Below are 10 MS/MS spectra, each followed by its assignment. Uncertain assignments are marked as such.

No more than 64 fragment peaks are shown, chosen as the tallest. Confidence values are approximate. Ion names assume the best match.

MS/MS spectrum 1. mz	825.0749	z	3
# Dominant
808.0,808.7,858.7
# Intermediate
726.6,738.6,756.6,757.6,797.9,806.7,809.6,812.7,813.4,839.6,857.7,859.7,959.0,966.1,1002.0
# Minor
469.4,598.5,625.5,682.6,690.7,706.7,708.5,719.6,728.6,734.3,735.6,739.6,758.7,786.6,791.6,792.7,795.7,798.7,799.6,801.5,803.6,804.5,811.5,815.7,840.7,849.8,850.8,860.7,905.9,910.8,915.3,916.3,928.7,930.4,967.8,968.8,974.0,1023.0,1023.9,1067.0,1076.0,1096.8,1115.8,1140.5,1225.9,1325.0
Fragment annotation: 469.4 = y3 +FFR, 598.5 = y4 +E, 726.6 = y5 +Q, 839.6 = y6 +I, 808.0 = y13++, 858.7 = y14++ +T, 915.3 = y15++ +L, 756.6 = b7, 857.7 = b8 +T, 1002.0 = b18++, 708.5 = y5-H2O, 625.5 = b6-H2O, 738.6 = b7-H2O, 728.6 = a7, 739.6 = b7-H2O 13C, 757.6 = b7 13C, 840.7 = y6 13C
Best hit: LEDIATLTPSSIDEM[Oxidation]IQEFFR with an M+2 precursor
How sure: probable, 90%
Alternatives: none close
Bond coverage: 7 of 20

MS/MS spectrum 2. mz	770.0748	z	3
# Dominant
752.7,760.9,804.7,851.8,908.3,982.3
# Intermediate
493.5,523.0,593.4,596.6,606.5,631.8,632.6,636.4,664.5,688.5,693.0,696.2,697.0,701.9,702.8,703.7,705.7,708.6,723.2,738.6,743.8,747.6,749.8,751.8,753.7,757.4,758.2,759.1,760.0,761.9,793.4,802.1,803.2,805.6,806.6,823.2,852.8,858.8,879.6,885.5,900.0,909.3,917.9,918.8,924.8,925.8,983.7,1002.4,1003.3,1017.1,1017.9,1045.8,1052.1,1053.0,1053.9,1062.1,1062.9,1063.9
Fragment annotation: 493.5 = y5, 606.5 = y6 +I, 705.7 = y7 +V, 804.7 = y8 +V, 917.9 = y9 +I, 1045.8 = y10 +Q, 596.6 = b10++, 696.2 = b12++ +AQ, 752.7 = b13++ +I, 802.1 = b14++ +V, 851.8 = b15++ +V, 908.3 = b16++ +I, 1053.0 = b19++ +FAA, 805.6 = y8 13C, 918.8 = y9 13C
Best hit: QPQYTPM[Oxidation]SLEAQIVVIFAAGK with an M+1 precursor
How sure: favoured, 75%
Alternatives: Q[Deamidated]PQYTPM[Oxidation]SLEAQIVVIFAAGK, outside chance, 5%; other, outside chance, 20%

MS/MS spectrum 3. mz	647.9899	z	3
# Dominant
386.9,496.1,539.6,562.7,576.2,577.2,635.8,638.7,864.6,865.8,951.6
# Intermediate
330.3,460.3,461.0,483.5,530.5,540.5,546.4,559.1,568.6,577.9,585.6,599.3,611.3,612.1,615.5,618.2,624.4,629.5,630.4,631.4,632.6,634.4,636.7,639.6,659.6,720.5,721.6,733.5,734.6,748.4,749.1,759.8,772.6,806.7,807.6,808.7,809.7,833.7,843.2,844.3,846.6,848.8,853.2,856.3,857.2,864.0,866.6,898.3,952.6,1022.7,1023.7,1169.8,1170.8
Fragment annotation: 720.5 = y6, 807.6 = y7 +S, 864.6 = y8 +G, 951.6 = y9 +S, 1022.7 = y10 +A, 1169.8 = y11 +F, 585.6 = y11++, 853.2 = y16++, 546.4 = b5, 659.6 = b6 +I, 772.6 = b7 +I, 386.9 = b7++, 496.1 = b9++ +FA, 539.6 = b10++ +S, 848.8 = b16++, 898.3 = b17++ +V, 846.6 = y8-H2O, 530.5 = b10-H2O++, 559.1 = b11-H2O++, 721.6 = y6 13C, 952.6 = y9 13C, 1023.7 = y10 13C, 1170.8 = y11 13C
Best hit: HVGDHIIFASGSPFDDVK with an M+1 precursor
How sure: secure, 99%
Alternatives: none close
Bond coverage: 11 of 17

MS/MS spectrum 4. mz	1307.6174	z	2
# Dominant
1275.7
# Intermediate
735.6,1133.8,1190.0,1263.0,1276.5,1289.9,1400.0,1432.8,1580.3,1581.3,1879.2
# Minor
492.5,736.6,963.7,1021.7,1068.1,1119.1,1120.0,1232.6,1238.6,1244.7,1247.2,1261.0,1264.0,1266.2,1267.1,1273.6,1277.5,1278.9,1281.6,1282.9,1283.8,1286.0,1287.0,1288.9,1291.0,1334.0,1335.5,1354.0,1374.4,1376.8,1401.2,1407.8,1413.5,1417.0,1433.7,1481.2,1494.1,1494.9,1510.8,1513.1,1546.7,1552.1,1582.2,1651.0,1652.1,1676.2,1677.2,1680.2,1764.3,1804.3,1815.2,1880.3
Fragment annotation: 492.5 = y4, 735.6 = y7 +GGE, 963.7 = y9 +LD, 1133.8 = y11 +AV, 1263.0 = y12 +E, 1400.0 = y13 +H, 1513.1 = y14 +L, 1676.2 = y15 +Y, 1804.3 = y16 +Q, 1552.1 = b12, 1651.0 = b13 +V, 1764.3 = b14 +L, 1879.2 = b15 +D, 1244.7 = y12-H2O, 1334.0 = b10-H2O, 736.6 = y7 13C, 1264.0 = y12 13C, 1401.2 = y13 13C, 1652.1 = b13 13C, 1677.2 = y15 13C, 1880.3 = b15 13C
Best hit: VFM[Oxidation]ETWQYLHEAVLDGGEPFTK with an M+1 precursor
How sure: secure, 98%
Alternatives: none close
Bond coverage: 11 of 21

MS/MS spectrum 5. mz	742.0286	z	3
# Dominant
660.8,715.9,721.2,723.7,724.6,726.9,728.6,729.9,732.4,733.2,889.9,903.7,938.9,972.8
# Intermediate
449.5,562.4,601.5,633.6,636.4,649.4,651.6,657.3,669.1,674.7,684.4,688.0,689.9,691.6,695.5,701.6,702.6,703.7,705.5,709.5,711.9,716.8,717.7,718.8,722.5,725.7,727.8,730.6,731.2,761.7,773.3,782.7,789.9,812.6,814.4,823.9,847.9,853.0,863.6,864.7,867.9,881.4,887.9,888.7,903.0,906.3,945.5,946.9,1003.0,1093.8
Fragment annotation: 449.5 = y4, 562.4 = y5 +L, 691.6 = y6 +E, 1093.8 = y9 +SWE, 761.7 = y12++ +WIE, 601.5 = b6
Best hit: LADAMVTWIESWEELTSNK with an M+1 precursor
How sure: uncertain, 60%
Alternatives: other, uncertain, 40%

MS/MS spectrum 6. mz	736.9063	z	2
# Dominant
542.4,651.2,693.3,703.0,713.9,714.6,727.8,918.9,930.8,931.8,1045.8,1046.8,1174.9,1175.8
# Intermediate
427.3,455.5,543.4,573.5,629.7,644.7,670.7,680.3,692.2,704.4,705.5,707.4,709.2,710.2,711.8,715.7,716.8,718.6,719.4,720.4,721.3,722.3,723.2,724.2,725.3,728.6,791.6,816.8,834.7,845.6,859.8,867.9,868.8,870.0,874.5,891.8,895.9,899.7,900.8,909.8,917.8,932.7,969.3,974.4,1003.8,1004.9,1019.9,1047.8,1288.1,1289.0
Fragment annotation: 573.5 = y5, 930.8 = y8 +PLF, 1045.8 = y9 +D, 1174.9 = y10 +E, 1288.1 = y11 +L, 644.7 = y11++, 693.3 = y12++ +P, 427.3 = b4, 542.4 = b5 +D, 899.7 = b8 +PLF, 727.8 = precursor-H2O++, 543.4 = b5 13C, 1046.8 = y9 13C
Best hit: SPLEDPLFLELAK with an M+1 precursor
How sure: secure, 98%
Alternatives: none close
Bond coverage: 6 of 12

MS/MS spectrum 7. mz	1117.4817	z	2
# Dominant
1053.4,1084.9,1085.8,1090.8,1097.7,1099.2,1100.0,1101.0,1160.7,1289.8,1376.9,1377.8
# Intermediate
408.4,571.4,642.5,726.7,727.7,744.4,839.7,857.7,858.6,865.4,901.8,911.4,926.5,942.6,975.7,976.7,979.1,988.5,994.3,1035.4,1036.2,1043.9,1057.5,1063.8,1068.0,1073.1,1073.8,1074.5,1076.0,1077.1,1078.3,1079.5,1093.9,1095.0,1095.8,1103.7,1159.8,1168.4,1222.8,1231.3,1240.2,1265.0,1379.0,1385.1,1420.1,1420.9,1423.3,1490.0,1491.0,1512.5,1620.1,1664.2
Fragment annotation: 408.4 = y4, 571.4 = y5 +Y, 642.5 = y6 +A, 975.7 = y9 +DM[Oxidation]A, 1103.7 = y10 +Q, 1160.7 = y11 +G, 1289.8 = y12 +E, 1376.9 = y13 +S, 1490.0 = y14 +I, 744.4 = b6, 857.7 = b7 +I, 1073.8 = b9 +SE, 726.7 = b6-H2O, 839.7 = b7-H2O, 926.5 = b8-H2O, 858.6 = b7 13C, 976.7 = y9 13C, 1377.8 = y13 13C, 1491.0 = y14 13C
Best hit: EQLDEEISEGQDM[Oxidation]AAYSSSK with an M+1 precursor
How sure: secure, 99%
Alternatives: none close
Bond coverage: 9 of 19

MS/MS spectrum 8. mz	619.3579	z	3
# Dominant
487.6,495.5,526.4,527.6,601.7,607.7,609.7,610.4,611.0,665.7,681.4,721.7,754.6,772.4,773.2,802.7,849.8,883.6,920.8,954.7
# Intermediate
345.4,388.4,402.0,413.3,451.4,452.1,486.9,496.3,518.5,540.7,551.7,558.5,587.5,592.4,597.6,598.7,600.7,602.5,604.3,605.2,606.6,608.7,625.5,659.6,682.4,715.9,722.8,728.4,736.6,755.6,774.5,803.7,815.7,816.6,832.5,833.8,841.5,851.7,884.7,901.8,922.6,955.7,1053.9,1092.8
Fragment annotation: 413.3 = y3 +THR, 526.4 = y4 +L, 625.5 = y5 +V, 754.6 = y6 +E, 883.6 = y7 +E, 954.7 = y8 +A, 681.4 = y12++, 495.5 = b4, 592.4 = b5 +P, 345.4 = b6++ +P, 802.7 = b7 +I, 402.0 = b7++, 901.8 = b8 +V, 451.4 = b8++, 486.9 = b9++ +A, 551.7 = b10++ +E, 665.7 = b12++ +EV, 772.4 = b14++ +LT, 496.3 = b4 13C, 755.6 = y6 13C, 803.7 = b7 13C, 884.7 = y7 13C, 955.7 = y8 13C
Best hit: RQPIPPIVAEEVLTHR with an M+1 precursor
How sure: secure, 99%
Alternatives: none close
Bond coverage: 11 of 15

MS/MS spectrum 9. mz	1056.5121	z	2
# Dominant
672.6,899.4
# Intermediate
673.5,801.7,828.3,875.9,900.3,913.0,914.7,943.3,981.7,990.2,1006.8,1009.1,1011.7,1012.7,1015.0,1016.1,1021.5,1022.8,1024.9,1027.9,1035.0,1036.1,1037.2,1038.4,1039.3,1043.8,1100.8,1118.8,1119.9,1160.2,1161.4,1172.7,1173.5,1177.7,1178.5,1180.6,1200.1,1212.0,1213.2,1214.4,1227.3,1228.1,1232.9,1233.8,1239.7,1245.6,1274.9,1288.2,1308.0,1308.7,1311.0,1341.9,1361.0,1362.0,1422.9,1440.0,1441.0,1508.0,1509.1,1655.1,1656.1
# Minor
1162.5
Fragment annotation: 672.6 = y5, 801.7 = y6 +E, 914.7 = y7 +L, 1118.8 = y9 +GM[Oxidation], 1232.9 = y10 +N, 1361.0 = y11 +Q, 1508.0 = y12 +F, 1655.1 = y13 +F, 828.3 = y13++, 1311.0 = b11, 1440.0 = b12 +E, 1043.8 = y8-H2O, 1100.8 = y9-H2O, 1422.9 = b12-NH3, 673.5 = y5 13C, 1233.8 = y10 13C, 1362.0 = y11 13C, 1441.0 = b12 13C, 1509.1 = y12 13C, 1656.1 = y13 13C
Best hit: EDLVFFQNGM[Oxidation]LEPWLEK with an M+1 precursor
How sure: probable, 85%
Alternatives: EDLVFFQN[Deamidated]GM[Oxidation]LEPWLEK, outside chance, 10%
Bond coverage: 8 of 16

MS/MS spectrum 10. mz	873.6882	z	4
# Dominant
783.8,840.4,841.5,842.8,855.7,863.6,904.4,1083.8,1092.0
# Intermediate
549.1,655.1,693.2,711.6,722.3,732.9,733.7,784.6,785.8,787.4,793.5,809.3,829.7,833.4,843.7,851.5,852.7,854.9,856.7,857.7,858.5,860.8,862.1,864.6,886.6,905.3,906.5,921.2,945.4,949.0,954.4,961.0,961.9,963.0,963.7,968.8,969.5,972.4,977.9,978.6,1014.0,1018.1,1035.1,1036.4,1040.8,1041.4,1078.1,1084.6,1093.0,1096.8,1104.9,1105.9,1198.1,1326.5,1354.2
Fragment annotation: 549.1 = y13++, 732.9 = y16++ +RPD, 783.8 = y17++ +T, 840.4 = y18++ +I, 904.4 = y19++ +Q[Deamidated], 961.0 = y20++ +I, 1018.1 = y21++ +N, 1104.9 = y23++ +SS, 968.8 = y30+++, 1040.8 = y32+++ +SE, 1083.8 = y33+++ +E, 886.6 = b8, 842.8 = b16++, 963.7 = b18++ +Q[Deamidated]I, 1014.0 = b19++ +T, 1092.0 = b20++ +R, 1198.1 = b22++ +PD, 1354.2 = b26++
Best hit: LEESEAARPEVASSNIQ[Deamidated]ITRPDPGTGPGAGAAGQR with an M+1 precursor
How sure: favoured, 75%
Alternatives: LEESEAARPEVASSN[Deamidated]IQITRPDPGTGPGAGAAGQR with an M+1 precursor, outside chance, 10%; other, outside chance, 15%

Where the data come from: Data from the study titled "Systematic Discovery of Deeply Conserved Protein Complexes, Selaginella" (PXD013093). Species: Selaginella moellendorffii. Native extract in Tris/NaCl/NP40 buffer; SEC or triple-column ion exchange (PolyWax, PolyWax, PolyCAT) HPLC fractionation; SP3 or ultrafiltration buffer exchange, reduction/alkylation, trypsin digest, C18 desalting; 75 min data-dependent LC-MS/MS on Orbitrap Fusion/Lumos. For digestion, trypsin was used. Instrument used: Orbitrap Fusion Lumos. Fragments were measured at unit resolution, so match them within 0.5 m/z.